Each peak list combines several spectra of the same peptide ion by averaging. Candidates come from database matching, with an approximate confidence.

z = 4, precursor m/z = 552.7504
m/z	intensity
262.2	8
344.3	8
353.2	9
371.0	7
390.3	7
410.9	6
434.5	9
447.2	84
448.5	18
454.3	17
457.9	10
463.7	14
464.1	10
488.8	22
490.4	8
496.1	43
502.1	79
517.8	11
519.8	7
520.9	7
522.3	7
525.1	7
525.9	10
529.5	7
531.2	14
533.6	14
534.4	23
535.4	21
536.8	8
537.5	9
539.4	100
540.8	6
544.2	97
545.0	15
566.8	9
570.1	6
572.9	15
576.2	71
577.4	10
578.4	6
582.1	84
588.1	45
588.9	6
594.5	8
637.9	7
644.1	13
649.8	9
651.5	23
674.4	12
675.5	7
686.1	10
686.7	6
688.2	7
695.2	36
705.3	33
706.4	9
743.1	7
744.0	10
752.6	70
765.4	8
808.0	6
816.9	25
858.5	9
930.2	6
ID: AEHISLQGHVDNSDEEGQDK - 99%
Molecular formula: C89H138N28O38
Explained intensity: 43%
Backbone bonds with an ion: 8 of 19
Source protein: Uncharacterized RNA-binding protein C1827.05c (SPCC1827.05c, O74978)
Protein positions: 33-52
Organism: Schizosaccharomyces pombe
Residues the ladder does not order: A1-V10, G17-Q18, D19-K20
Peaks accounted for:
y2+	262.2
y6++	353.2
y7++	410.9
y4+	447.2
y8++	454.3
b13+++	463.7
b14+++	502.1
b10++	536.8
y5+	576.2
b16+++	588.1
b11++	594.5
b18+++	649.8
b12++ or b6+	651.5
b13++	695.2
y6+	705.3
y6+ isotope	706.4
b14++	752.6
b15-H2O++	808.0
b15++	816.9

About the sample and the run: The sample under study is from Schizosaccharomyces pombe. Fragmentation: CID. Low-resolution MS/MS; allow 0.5 m/z on fragment masses.